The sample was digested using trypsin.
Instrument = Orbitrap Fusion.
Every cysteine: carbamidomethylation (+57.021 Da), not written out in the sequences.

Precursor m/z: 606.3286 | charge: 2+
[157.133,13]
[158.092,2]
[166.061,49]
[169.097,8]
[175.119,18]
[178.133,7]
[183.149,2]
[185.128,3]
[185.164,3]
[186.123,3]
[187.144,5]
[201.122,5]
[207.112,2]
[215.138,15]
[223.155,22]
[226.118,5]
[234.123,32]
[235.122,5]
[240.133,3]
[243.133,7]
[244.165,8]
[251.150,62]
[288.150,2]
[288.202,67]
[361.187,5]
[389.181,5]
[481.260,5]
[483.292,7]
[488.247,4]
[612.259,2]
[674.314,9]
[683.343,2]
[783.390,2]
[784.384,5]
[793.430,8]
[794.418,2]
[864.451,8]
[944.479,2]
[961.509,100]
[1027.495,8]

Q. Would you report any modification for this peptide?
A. No, none to report.

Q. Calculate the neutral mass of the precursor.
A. Taking the proton mass 1.00728 off the m/z and then multiplying by 2 gives 1210.643 Da.

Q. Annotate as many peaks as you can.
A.
175.119 y1
288.202 y2
864.451 y8
961.509 y9
481.260 y9^2
251.150 b2
158.092 y1-NH3
944.479 y9-NH3
223.155 a2
169.097 internal PA
226.118 internal PAG
389.181 internal PAGY
488.247 internal PAGYV

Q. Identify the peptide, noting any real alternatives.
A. IHPAGYVADIR
Assignment confidence: firm, 99%
Alternative assignments: none close

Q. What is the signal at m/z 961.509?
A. What appears at m/z 961.509 is y9, namely the last 9 residues (PAGYVADIR), charge 1+.

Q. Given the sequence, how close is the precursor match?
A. m/z (calc) = 606.3302; error = -2.6 ppm.

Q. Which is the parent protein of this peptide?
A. Histone deacetylase family protein (SPO0250, Q5LX39, Ruegeria pomeroyi), residues 55 to 65.